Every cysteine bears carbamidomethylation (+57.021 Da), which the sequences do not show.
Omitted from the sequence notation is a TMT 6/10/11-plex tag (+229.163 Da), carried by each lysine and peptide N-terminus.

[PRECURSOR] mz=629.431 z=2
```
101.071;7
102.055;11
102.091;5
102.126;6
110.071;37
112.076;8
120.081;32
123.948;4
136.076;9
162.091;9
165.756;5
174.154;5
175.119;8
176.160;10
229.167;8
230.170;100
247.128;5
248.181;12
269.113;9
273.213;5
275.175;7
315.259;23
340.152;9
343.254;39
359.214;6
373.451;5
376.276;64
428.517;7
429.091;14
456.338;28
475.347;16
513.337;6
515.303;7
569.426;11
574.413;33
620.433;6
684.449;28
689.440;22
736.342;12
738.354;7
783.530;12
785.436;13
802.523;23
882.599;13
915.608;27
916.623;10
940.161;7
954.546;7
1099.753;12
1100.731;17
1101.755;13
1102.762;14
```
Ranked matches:
- ILLDVVK: near certain, 99%
Formula: C54[13C]8H110N10[15N]2O14
Explained intensity: 51%
Cleavages seen: 6 of 6
Organism: Rattus norvegicus
Precursor neutral mass: 1256.847 Da
Order taken from the database: none
Peak annotations: cleaved tag at 230.170; a1 at 315.259; b1 at 343.254; y1 at 376.276; b2 at 456.338; y2 at 475.347; b3 at 569.426; y3 at 574.413; b4 at 684.449; y4 at 689.440; y5 at 802.523; y6 at 915.608

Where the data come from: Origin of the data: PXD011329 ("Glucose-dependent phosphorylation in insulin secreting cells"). Organism(s): Rattus norvegicus. The sample: strain: INS-1E; material: cell lysate; medium: Krebs-Ringer bicarbonate HEPES buffer; multiplexed conditions: high glucose 16.7 mM and low glucose 2.5 mM at 5, 30 and 60 min. Protease used: trypsin. What were the spectra measured on? LTQ Orbitrap Elite.